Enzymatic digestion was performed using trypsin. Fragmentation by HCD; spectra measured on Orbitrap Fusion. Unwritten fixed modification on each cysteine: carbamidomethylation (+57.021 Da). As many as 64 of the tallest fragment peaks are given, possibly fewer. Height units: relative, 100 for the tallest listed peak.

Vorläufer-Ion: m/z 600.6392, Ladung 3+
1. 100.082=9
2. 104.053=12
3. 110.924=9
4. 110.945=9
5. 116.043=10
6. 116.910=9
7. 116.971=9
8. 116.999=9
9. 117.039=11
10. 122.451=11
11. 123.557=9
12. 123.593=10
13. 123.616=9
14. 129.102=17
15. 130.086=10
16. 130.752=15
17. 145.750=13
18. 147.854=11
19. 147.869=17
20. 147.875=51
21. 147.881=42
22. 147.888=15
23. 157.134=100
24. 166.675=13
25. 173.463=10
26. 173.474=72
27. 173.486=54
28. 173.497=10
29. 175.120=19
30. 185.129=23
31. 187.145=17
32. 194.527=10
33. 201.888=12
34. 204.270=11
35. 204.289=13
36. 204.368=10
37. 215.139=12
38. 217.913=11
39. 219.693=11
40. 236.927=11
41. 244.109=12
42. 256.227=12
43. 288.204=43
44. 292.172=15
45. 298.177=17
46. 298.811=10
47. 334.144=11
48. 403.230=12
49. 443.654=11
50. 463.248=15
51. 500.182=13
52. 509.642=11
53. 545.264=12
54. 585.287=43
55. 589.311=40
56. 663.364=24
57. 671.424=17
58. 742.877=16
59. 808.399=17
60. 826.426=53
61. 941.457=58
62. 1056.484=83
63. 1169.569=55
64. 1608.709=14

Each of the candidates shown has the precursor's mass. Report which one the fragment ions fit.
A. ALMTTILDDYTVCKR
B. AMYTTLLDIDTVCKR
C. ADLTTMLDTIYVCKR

ALMTTILDDYTVCKR, listed as A. The number of matched b and y ions is 11 for A, 3 for B and 2 for C.

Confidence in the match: almost certain, 99%
Assignments: {"104.053": "immonium M", "157.134": "a2", "175.120": "y1", "185.129": "b2", "334.144": "internal MTT", "463.248": "y3", "585.287": "y9++", "663.364": "y5", "742.877": "y12++", "808.399": "y13++", "826.426": "y6", "941.457": "y7", "1056.484": "y8", "1169.569": "y9"}